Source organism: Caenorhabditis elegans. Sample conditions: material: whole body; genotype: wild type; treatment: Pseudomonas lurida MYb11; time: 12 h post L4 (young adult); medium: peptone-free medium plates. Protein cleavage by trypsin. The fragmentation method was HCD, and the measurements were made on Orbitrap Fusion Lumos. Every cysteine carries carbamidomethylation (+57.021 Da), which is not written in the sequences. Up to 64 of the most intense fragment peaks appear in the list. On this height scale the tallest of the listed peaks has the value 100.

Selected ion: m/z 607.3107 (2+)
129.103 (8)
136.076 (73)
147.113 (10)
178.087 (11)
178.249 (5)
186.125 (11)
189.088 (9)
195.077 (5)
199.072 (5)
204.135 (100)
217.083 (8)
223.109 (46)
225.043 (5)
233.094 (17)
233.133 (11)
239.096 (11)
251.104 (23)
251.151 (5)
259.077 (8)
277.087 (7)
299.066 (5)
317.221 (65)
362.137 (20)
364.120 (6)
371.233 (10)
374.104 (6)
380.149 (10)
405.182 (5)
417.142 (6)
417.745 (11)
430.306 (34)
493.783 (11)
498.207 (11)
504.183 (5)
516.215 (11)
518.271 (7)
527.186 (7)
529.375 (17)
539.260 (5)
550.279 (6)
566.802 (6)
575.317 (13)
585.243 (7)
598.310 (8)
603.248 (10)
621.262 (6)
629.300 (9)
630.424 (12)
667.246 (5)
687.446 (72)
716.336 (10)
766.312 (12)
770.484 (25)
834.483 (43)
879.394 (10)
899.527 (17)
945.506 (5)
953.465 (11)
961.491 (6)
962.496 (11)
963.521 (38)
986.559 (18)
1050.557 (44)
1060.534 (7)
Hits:
1) YSEM(ox)GTVIIGK: confident, 99%
Formula: C53H88N12O18S
Explained intensity: 80%
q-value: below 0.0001
From protein: Tr-type G domain-containing protein (erfa-3, O45622)
Neutral mass: 1212.607 Da
Order not fixed by the main ion series: none
Fragment ions: y1 at 147.113, y2 at 204.135, y3 at 317.221, y4 at 430.306, y5 at 529.375, y6 at 630.424, y7 at 687.446, y8 at 834.483, y8++ at 417.745, y9 at 963.521, y10 at 1050.557, b2 at 251.104, b3 at 380.149, b4 at 527.186, y1-H2O at 129.103, y2-H2O at 186.125, y8-CH4SO at 770.484, y9-CH4SO at 899.527, y9-H2O at 945.506, y10-CH4SO at 986.559, b2-H2O at 233.094, b3-H2O at 362.137, b6-H2O at 667.246, b7-H2O at 766.312, b8-H2O at 879.394, a2 at 223.109, precursor-CH4SO++ at 575.317, precursor-H2O++ at 598.310, int(SE-CO) at 189.088, int(SE-H2O) at 199.072, int(SE) at 217.083, int(EM(ox)-H2O) at 259.077, int(EM(ox)) at 277.087, int(SEM(ox)) at 364.120, int(GTVI) at 371.233, int(M(ox)GTV) at 405.182, imm Y at 136.076